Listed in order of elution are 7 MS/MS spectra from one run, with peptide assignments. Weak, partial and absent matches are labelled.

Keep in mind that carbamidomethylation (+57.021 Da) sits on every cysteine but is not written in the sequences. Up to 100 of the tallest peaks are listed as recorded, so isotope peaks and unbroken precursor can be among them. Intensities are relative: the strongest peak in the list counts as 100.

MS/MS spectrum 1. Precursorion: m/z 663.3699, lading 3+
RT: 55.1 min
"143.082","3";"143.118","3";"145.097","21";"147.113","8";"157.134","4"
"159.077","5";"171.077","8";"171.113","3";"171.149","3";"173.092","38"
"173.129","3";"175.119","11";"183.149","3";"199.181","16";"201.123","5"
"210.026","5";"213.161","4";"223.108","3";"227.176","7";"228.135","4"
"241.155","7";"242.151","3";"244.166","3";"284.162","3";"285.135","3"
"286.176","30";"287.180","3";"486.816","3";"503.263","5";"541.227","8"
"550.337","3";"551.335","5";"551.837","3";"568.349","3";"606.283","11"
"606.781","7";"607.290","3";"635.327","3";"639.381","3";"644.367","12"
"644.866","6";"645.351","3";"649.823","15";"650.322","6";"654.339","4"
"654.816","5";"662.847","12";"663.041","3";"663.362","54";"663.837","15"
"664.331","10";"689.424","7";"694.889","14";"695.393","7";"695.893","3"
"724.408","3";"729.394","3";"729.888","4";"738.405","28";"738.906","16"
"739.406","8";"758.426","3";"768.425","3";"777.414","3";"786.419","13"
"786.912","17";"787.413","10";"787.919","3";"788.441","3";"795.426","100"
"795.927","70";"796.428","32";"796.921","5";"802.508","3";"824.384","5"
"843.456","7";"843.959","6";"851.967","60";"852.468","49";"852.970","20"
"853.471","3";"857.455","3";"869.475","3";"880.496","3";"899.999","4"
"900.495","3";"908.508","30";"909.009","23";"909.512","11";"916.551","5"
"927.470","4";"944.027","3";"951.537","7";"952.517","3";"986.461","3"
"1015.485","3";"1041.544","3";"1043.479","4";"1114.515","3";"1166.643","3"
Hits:
1) TALINSTGEEVAMRKLVR (0.99)
Protein: Prelamin-A/C (LMNA, P02545) | Species: Homo sapiens | Neutral mass: 1987.088 Da
What each peak is: {"143.118": "VA-CO internal", "145.097": "a2", "159.077": "TG internal", "171.113": "VA internal", "173.092": "b2", "175.119": "y1", "199.181": "LI-CO internal", "213.161": "LV internal", "227.176": "LI internal", "228.135": "IN internal", "286.176": "b3", "287.180": "b3 13C", "486.816": "y8++", "551.335": "y9++", "551.837": "y9++ 13C", "644.367": "y11++", "644.866": "y11++ 13C", "694.889": "y12++", "695.393": "y12++ 13C", "695.893": "y12++ 13C2", "729.394": "y13-H2O++", "729.888": "y13-NH3++", "738.405": "y13++", "738.906": "y13++ 13C", "739.406": "y13++ 13C2", "786.419": "y14-H2O++", "786.912": "y14-NH3++", "787.413": "y14-NH3++ 13C", "787.919": "y14-NH3++ 13C2", "795.426": "y14++", "795.927": "y14++ 13C", "796.428": "y14++ 13C2", "802.508": "y6", "843.456": "y15-NH3++", "843.959": "y15-NH3++ 13C", "851.967": "y15++", "852.468": "y15++ 13C", "852.970": "y15++ 13C2", "853.471": "y15++ 13C3", "899.999": "y16-NH3++", "900.495": "y16-NH3++ 13C", "908.508": "y16++", "909.009": "y16++ 13C", "909.512": "y16++ 13C2", "944.027": "y17++"}

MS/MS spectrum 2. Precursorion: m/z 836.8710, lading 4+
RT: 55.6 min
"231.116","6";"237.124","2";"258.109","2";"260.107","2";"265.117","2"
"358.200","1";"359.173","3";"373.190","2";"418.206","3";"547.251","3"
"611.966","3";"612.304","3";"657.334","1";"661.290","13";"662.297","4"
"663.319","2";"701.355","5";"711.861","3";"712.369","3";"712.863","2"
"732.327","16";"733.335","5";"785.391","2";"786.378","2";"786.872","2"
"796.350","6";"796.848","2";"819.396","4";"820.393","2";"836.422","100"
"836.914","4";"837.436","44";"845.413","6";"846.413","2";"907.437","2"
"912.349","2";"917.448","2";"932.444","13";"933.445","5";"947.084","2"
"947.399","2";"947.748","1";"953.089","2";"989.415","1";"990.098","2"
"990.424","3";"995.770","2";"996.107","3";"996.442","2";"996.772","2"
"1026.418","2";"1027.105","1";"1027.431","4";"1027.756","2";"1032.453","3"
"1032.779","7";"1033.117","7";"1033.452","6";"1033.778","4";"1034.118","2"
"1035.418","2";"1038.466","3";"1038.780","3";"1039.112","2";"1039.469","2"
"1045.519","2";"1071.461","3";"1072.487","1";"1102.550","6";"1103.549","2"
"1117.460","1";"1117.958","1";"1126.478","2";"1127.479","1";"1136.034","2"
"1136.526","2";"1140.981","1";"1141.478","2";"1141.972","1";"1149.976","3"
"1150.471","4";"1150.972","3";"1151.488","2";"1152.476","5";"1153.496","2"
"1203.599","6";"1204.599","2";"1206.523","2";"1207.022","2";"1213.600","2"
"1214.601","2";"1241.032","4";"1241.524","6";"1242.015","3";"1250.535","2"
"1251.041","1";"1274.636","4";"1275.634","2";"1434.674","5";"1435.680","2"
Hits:
1) MVQEQCCHSQLEELHCATGISLANEQDR as its M+1 isotope (0.90)
Protein: Fibulin-1 (FBLN1, P23142) | Species: Homo sapiens | Neutral mass: 3343.455 Da (M+1 peak)
What each peak is: {"231.116": "b2", "258.109": "QE internal", "265.117": "y4-H2O++", "359.173": "b3", "418.206": "y3", "547.251": "y4", "661.290": "y5", "662.297": "y5 13C", "732.327": "y6", "733.335": "y6 13C", "786.378": "y14++", "845.413": "y7", "846.413": "y7 13C", "907.437": "y16++", "932.444": "y8", "933.445": "y8 13C", "995.770": "y25+++", "996.107": "y25+++ 13C", "996.442": "y25+++ 13C2", "996.772": "y25+++ 13C3", "1026.418": "b16-H2O++", "1035.418": "b16++", "1038.466": "y26+++", "1045.519": "y9", "1071.461": "y27+++", "1102.550": "y10", "1103.549": "y10 13C", "1136.034": "y20++", "1136.526": "y20++ 13C", "1140.981": "b19-H2O++", "1141.478": "b19-H2O++ 13C", "1141.972": "b19-H2O++ 13C2", "1149.976": "b19++", "1150.471": "b19++ 13C", "1150.972": "b19++ 13C2", "1203.599": "y11", "1204.599": "y11 13C", "1206.523": "b20++", "1207.022": "b20++ 13C", "1241.032": "b21-H2O++", "1241.524": "b21-H2O++ 13C", "1242.015": "b21-H2O++ 13C2", "1274.636": "y12", "1275.634": "y12 13C", "1434.674": "y13", "1435.680": "y13 13C"}

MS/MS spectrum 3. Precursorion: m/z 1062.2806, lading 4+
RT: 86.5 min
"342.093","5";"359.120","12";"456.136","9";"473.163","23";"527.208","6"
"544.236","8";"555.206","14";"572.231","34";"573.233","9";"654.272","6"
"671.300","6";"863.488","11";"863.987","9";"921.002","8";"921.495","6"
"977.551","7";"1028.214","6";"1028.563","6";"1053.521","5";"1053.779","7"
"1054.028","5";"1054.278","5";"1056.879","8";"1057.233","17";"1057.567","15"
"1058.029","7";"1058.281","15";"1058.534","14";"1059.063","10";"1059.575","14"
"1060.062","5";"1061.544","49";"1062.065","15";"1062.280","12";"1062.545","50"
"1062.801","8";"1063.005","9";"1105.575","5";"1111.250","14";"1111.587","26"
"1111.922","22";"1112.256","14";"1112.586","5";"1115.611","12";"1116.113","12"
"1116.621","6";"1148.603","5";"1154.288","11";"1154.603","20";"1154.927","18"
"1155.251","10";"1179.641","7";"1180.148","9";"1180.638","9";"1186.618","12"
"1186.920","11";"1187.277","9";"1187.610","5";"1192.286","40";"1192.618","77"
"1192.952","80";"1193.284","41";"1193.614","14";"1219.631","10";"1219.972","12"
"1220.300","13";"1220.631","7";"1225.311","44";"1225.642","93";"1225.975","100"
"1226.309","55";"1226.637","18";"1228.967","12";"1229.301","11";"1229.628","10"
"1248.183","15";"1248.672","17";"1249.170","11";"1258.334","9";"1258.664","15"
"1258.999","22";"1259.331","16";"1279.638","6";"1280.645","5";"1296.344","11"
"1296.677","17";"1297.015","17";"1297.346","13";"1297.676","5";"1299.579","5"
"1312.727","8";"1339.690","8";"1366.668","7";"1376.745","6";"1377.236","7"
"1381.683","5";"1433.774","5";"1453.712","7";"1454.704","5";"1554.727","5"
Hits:
1) DNENVVNEYSSELEKHQLYIDETVNSNIPTNLRVLR as its M+1 isotope (0.70)
2) DNENVVN[+0.9840]EYSSELEKHQLYIDETVNSNIPTNLRVLR (0.15)
A deamidated peptide is hard to tell from a heavier isotope of the unmodified one.
Protein: Fibrinogen beta chain (FGB, P02675) | Species: Homo sapiens | Neutral mass: 4245.093 Da (M+1 peak)
What each peak is for the leading candidate: {"342.093": "b3-NH3", "359.120": "b3", "456.136": "b4-NH3", "473.163": "b4", "544.236": "a5", "555.206": "b5-NH3", "572.231": "b5", "573.233": "b5 13C", "654.272": "b6-NH3", "671.300": "b6", "863.488": "y15++", "863.987": "y15++ 13C", "921.002": "y16++", "977.551": "y17++", "1056.879": "y27+++", "1059.063": "y18++", "1111.250": "y28+++", "1111.587": "y28+++ 13C", "1111.922": "y28+++ 13C2", "1112.256": "y28+++ 13C3", "1115.611": "y19++", "1116.113": "y19++ 13C", "1116.621": "y19++ 13C2", "1154.288": "y29+++", "1179.641": "y20++", "1180.148": "y20++ 13C", "1192.286": "y30+++", "1192.618": "y30+++ 13C", "1192.952": "y30+++ 13C2", "1193.284": "y30+++ 13C3", "1225.311": "y31+++", "1225.642": "y31+++ 13C", "1225.975": "y31+++ 13C2", "1226.309": "y31+++ 13C3", "1248.183": "y21++", "1258.334": "y32+++", "1258.664": "y32+++ 13C", "1258.999": "y32+++ 13C2", "1259.331": "y32+++ 13C3", "1296.344": "y33+++", "1296.677": "y33+++ 13C", "1297.015": "y33+++ 13C2", "1297.346": "y33+++ 13C3", "1376.745": "y23++", "1377.236": "y23++ 13C"}

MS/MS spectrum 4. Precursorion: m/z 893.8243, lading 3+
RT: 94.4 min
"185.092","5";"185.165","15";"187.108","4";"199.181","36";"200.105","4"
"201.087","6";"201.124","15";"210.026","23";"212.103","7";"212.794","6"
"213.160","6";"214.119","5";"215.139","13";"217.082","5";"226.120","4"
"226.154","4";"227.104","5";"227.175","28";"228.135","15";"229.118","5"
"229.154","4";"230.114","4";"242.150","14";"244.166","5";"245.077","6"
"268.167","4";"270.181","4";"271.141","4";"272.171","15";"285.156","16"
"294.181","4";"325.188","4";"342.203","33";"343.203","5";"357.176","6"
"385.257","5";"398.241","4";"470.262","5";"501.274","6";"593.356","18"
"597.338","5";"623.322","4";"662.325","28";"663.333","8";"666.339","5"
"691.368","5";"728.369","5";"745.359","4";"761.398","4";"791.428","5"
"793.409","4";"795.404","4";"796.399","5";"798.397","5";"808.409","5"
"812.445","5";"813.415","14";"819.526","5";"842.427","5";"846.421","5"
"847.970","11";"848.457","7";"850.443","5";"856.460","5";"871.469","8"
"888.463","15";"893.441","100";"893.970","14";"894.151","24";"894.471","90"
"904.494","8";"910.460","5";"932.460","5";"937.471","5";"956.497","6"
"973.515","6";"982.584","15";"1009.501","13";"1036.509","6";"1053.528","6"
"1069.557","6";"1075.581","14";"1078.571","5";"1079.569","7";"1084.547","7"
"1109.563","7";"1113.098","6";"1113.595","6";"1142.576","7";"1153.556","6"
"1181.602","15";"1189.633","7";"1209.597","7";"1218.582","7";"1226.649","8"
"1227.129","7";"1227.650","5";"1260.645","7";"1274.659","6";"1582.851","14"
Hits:
1) LLDLSSNQLIDENQLYLIAHLPR as its M+1 isotope (0.90)
Protein: Tubulin-specific chaperone E (TBCE, Q15813) | Species: Homo sapiens | Neutral mass: 2678.451 Da (M+1 peak)
What each peak is: {"199.181": "a2", "227.175": "b2", "272.171": "y2", "342.203": "b3", "385.257": "y3", "470.262": "QLID internal", "593.356": "y5", "791.428": "y13++", "819.526": "y7", "847.970": "y14++", "871.469": "b8", "904.494": "y15++", "982.584": "y8", "1226.649": "y21++", "1274.659": "y22-NH3++"}

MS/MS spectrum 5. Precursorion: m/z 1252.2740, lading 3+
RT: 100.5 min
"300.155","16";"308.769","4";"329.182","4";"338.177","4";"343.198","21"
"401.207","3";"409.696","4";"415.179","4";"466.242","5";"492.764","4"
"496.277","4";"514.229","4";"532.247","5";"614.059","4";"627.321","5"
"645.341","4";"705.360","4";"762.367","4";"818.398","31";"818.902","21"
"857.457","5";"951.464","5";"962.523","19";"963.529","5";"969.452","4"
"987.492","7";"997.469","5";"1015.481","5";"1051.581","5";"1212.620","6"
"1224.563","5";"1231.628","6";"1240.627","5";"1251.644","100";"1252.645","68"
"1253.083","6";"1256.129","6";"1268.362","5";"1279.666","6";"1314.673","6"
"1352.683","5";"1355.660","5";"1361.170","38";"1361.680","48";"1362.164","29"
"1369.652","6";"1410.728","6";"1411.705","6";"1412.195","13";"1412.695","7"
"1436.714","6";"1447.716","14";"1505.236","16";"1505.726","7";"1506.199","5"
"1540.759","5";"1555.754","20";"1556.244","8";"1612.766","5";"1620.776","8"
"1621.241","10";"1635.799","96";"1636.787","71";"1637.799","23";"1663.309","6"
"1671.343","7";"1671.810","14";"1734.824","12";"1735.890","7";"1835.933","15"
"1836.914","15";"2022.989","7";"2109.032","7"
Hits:
1) LGELTMTDATPDSLSLSWTVPEGQFDHFLVQYR as its M+1 isotope (0.90)
Protein: Tenascin-X (TNXB, P22105) | Species: Homo sapiens | Neutral mass: 3753.800 Da (M+1 peak)
What each peak is: {"300.155": "b3", "338.177": "y2", "401.207": "GELT internal", "466.242": "y3", "496.277": "b5-H2O", "627.321": "b6-H2O", "645.341": "b6", "705.360": "y11++", "818.398": "y13++", "818.902": "y13++ 13C", "962.523": "y7", "963.529": "y7 13C", "1015.481": "b10-H2O", "1352.683": "y10", "1361.170": "y23++", "1361.680": "y23++ 13C", "1411.705": "y24++", "1412.195": "y24++ 13C", "1412.695": "y24++ 13C2", "1620.776": "y28++", "1635.799": "y13", "1835.933": "y15", "2109.032": "y17"}

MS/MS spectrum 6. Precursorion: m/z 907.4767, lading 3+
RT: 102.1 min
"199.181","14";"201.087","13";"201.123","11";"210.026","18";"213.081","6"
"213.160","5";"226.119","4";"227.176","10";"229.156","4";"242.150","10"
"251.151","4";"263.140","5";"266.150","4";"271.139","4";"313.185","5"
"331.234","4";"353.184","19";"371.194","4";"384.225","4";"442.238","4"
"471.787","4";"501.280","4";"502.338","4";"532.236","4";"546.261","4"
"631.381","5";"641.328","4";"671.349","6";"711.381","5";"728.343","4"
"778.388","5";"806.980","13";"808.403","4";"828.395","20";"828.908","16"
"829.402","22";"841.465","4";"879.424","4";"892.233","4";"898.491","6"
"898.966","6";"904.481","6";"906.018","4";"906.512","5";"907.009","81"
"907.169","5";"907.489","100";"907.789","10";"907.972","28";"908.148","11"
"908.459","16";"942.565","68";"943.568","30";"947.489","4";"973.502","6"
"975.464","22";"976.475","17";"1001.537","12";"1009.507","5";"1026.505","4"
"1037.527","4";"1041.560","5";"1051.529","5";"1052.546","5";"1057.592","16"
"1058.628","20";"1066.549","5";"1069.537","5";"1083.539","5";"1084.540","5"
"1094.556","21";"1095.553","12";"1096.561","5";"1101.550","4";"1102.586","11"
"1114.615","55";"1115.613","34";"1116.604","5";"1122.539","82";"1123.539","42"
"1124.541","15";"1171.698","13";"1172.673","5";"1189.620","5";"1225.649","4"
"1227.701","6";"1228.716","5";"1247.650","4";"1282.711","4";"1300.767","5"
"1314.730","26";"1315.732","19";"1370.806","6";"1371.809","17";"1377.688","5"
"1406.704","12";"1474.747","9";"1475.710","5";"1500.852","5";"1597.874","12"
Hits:
1) RQWVEEFFPSVSLGDPTLETLLR as its M+1 isotope (0.90)
Protein: Lipase maturation factor 2 (LMF2, Q9BU23) | Species: Homo sapiens | Neutral mass: 2719.408 Da (M+1 peak)
What each peak is: {"371.194": "PSVS internal", "471.787": "y8++", "502.338": "y4", "631.381": "y5", "828.395": "b6", "829.402": "b6 13C", "942.565": "y8", "943.568": "y8 13C", "975.464": "b7", "976.475": "b7 13C", "1057.592": "y9", "1066.549": "y19-H2O++", "1114.615": "y10", "1115.613": "y10 13C", "1122.539": "b8", "1123.539": "b8 13C", "1124.541": "b8 13C2", "1227.701": "y11", "1314.730": "y12", "1315.732": "y12 13C", "1475.710": "b12-NH3", "1597.874": "y15"}

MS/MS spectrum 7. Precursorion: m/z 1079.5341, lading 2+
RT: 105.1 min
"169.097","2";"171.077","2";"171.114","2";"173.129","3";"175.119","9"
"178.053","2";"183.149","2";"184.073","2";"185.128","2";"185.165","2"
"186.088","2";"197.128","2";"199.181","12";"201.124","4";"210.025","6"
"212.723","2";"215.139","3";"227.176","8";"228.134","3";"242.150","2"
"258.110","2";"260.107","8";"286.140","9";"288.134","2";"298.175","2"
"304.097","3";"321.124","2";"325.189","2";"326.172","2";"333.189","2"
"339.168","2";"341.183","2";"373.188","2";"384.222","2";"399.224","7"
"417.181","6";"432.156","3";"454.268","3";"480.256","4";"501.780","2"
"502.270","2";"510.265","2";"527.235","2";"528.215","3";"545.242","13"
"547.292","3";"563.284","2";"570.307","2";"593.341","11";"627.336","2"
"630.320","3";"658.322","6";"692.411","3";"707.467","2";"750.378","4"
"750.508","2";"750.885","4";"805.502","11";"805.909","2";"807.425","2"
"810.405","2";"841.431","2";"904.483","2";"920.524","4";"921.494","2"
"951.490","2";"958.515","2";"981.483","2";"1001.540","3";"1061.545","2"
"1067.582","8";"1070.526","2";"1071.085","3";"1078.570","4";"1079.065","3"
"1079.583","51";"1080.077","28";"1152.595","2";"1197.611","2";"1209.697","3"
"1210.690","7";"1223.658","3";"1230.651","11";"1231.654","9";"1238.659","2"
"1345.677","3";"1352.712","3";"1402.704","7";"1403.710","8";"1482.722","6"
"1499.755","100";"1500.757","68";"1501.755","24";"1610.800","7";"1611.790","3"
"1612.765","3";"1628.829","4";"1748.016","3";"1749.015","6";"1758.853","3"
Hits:
1) ILGDMQPGDYFDLVLFGTR as its M+1 isotope (0.90)
Protein: Inter-alpha-trypsin inhibitor heavy chain H1 (ITIH1, P19827) | Species: Homo sapiens | Neutral mass: 2157.054 Da (M+1 peak)
What each peak is: {"171.114": "LG internal", "175.119": "y1", "199.181": "a2", "227.176": "b2", "260.107": "MQ internal", "286.140": "LGD internal", "304.097": "GDM internal", "333.189": "y3", "399.224": "b4", "417.181": "LGDM internal", "432.156": "GDMQ internal", "480.256": "y4", "593.341": "y5", "658.322": "b6", "692.411": "y6", "750.378": "y13++", "750.885": "y13++ 13C", "805.502": "y7", "920.524": "y8", "1067.582": "y9", "1070.526": "precursor-NH3++", "1230.651": "y10", "1231.654": "y10 13C", "1345.677": "y11", "1402.704": "y12", "1403.710": "y12 13C", "1482.722": "y13-NH3", "1499.755": "y13", "1500.757": "y13 13C", "1501.755": "y13 13C2", "1610.800": "y14-NH3", "1611.790": "y14-NH3 13C", "1758.853": "y15"}

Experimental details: Organism(s): Homo sapiens. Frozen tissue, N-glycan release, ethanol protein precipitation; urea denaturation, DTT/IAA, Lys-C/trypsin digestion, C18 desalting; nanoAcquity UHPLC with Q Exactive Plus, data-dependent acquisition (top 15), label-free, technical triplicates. Experimental condition: material: lung tissue; clinical group: adjacent non-malignant lung tissue; method: nanoLC-MS/MS, Q Exactive Plus, data-dependent, label-free. Proteolysis: trypsin. MS/MS fragmentation: HCD.